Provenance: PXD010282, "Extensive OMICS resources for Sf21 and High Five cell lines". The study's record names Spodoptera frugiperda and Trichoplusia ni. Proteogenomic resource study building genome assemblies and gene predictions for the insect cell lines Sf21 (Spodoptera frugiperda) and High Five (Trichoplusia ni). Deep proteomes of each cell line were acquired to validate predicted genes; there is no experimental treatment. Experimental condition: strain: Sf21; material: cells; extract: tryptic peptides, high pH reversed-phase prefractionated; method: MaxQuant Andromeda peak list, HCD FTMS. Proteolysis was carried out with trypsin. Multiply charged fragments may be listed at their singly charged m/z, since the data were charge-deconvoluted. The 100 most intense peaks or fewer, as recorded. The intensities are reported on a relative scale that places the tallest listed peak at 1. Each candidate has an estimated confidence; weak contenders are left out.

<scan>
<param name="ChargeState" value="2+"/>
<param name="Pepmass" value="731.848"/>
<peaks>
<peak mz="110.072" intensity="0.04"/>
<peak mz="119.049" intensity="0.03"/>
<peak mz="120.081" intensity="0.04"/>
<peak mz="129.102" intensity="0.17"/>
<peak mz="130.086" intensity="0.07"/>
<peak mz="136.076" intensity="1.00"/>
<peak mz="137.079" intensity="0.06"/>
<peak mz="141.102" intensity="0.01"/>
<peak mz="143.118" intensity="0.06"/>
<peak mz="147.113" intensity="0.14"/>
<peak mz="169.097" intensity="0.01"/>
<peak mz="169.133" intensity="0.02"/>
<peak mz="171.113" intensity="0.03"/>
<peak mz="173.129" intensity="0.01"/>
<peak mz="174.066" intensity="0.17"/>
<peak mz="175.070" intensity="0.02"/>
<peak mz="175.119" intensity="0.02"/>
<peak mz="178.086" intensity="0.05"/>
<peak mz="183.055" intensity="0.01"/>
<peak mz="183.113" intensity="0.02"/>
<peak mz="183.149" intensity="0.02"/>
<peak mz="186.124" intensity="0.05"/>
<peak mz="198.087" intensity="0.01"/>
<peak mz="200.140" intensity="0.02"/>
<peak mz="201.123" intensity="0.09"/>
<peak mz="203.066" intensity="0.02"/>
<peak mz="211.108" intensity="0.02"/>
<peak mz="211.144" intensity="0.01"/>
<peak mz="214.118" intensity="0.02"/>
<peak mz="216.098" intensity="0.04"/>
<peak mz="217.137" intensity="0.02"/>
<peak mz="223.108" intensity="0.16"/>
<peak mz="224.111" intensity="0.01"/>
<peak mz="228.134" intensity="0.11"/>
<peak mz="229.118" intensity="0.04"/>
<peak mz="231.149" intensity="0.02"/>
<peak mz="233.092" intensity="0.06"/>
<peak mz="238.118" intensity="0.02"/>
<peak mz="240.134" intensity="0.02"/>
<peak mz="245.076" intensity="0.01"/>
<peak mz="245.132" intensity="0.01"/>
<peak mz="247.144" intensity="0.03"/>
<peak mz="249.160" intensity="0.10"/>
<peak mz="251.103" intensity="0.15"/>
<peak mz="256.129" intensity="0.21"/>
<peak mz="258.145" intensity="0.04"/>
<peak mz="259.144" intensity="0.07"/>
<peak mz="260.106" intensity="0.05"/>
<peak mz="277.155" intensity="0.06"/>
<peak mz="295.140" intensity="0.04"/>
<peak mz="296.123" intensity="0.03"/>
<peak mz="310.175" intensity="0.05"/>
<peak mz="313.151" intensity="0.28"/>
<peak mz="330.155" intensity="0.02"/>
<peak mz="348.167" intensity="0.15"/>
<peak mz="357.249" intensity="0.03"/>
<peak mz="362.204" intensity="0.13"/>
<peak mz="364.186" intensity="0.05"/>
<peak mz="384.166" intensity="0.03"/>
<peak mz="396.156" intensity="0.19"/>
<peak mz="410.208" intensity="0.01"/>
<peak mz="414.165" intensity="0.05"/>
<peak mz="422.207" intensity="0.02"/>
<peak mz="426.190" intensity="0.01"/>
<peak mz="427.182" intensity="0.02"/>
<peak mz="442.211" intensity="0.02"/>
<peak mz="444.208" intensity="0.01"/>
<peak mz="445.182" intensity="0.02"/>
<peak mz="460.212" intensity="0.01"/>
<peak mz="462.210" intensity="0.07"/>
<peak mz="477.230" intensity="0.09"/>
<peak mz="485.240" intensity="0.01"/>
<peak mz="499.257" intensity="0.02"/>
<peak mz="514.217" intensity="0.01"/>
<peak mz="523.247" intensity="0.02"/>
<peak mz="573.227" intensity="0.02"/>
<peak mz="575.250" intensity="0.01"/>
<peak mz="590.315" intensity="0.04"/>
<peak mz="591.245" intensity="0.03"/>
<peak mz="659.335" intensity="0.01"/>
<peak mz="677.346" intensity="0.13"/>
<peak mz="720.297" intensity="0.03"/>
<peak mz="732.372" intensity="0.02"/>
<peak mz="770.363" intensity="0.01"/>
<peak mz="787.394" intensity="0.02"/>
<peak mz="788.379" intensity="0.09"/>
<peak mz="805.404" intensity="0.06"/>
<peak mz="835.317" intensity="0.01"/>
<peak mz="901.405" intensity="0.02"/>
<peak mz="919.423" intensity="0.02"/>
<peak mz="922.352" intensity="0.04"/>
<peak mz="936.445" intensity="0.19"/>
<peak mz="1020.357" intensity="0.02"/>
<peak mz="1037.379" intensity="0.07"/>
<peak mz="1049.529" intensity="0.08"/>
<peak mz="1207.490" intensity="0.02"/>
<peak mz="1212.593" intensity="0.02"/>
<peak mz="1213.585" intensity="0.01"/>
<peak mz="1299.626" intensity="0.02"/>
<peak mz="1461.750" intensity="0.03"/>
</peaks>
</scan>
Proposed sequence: YSYLMQSLDSQK
Match confidence: 0.99
Modified residues: none
Chemical formula: C64H99N15O22S
Monoisotopic mass: 1461.6810 Da
Explained intensity: 60%
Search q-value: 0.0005
Species: Spodoptera frugiperda
Precursor neutral mass: 1461.681 Da
Ion assignments: Imm-Y at 136.076; b3-H2O at 396.156; y8 at 936.445; y1-H2O at 129.102; a2 at 223.108; b2 at 251.103; y1 at 147.113; y6 at 677.346; y3 at 362.204; int YL-CO at 249.160; y4 at 477.230; int SL at 201.123; y7-NH3 at 788.379; y9 at 1049.529; y1-NH3 at 130.086; Imm-Y 13C at 137.079; y7 at 805.404; int YL at 277.155; b2-H2O at 233.092; int SYL at 364.186; b3 at 414.165; int MQ at 260.106; y5 at 590.315; int QS at 216.098; y2-NH3 at 258.145; int LD at 229.118; y7-H2O at 787.394; int DS-CO at 175.070; int DS at 203.066; int LM-CO at 217.137; y11 at 1299.626; int SL-H2O at 183.113; y10 at 1212.593; y8-NH3 at 919.423; a2 13C at 224.111; int QSLD at 444.208; int SL-CO at 173.129; int LM at 245.132; int QS-H2O at 198.087; y6-H2O at 659.335